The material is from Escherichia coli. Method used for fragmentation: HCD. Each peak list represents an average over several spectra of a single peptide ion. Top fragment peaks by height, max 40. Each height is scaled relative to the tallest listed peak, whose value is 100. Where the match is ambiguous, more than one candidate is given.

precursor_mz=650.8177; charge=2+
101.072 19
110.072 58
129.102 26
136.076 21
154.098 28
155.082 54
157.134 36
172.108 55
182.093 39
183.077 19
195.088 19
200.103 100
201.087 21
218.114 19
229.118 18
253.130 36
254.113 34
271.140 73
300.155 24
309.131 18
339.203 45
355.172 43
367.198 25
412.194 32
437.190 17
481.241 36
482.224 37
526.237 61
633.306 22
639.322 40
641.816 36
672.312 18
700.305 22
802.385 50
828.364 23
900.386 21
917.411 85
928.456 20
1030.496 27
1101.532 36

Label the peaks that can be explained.
200.10 → b2
917.41 → y8
271.14 → b3
526.24 → y5
110.07 → immonium H
172.11 → a2
802.39 → y7
355.17 → y3
639.32 → y6
182.09 → b2-18
482.22 → b5-17
253.13 → b3-18
641.82 → parent-18(2+)
481.24 → b5-18
1101.53 → y10
254.11 → b3-17
412.19 → y4
1030.50 → y9
367.20 → b4-17
300.16 → internal-AID
136.08 → immonium Y
900.39 → y8-17
201.09 → y2-17
928.46 → b9-18
101.07 → a1
218.11 → y2
183.08 → b2-17
195.09 → internal-GH
229.12 → internal-ID
309.13 → internal-NGH
437.19 → internal-NGHQ

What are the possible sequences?
QAAIDYINGHQA
Posterior probability: 99%

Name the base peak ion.
The annotation at m/z 200.103 is b2, which stands for the first 2 residues (QA), charge 1+.

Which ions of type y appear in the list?
y2, y3, y4, y5, y6, y7, y8, y9 and y10.

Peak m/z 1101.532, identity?
The peak at m/z 1101.532 is assigned to y10, which represents the last 10 residues (AIDYINGHQA), charge 1+.